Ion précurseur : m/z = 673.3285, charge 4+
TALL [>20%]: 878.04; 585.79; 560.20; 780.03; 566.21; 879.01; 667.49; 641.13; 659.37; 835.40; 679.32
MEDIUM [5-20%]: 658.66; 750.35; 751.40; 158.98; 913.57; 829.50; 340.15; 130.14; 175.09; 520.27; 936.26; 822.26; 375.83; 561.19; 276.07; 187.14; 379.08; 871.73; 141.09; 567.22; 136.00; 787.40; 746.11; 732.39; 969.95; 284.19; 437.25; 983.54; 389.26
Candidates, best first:
1. GEPGGGPAELAPVGPDEKEKGAGAGGEEK (prob. 90%)
Modified residues: none
Elemental formula: C113H180N32O44
Share of listed intensity explained: 44%
Backbone bonds with an ion: 10 of 28
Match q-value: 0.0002
Organism: Mus musculus
Stretches of unproven order: G1-E2, P7-E9, G14-G21, A22-E27, E28-K29
Matched peaks:
m/z 158.98: a2
m/z 187.14: b2
m/z 276.07: y2
m/z 284.19: b3
m/z 437.25: b6-H2O
m/z 520.27: y16^3+
m/z 585.79: y18^3+
m/z 658.66: b21^3+
m/z 746.11: y23^3+
m/z 780.03: y16^2+
m/z 829.50: y17^2+
m/z 878.04: y18^2+
m/z 913.57: y19^2+
m/z 936.26: b11
m/z 969.95: y20^2+

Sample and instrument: Digest: trypsin. Spectra were acquired by HCD fragmentation; the instrument was Orbitrap Fusion. Fragments were measured at unit resolution, so match them within 0.5 m/z.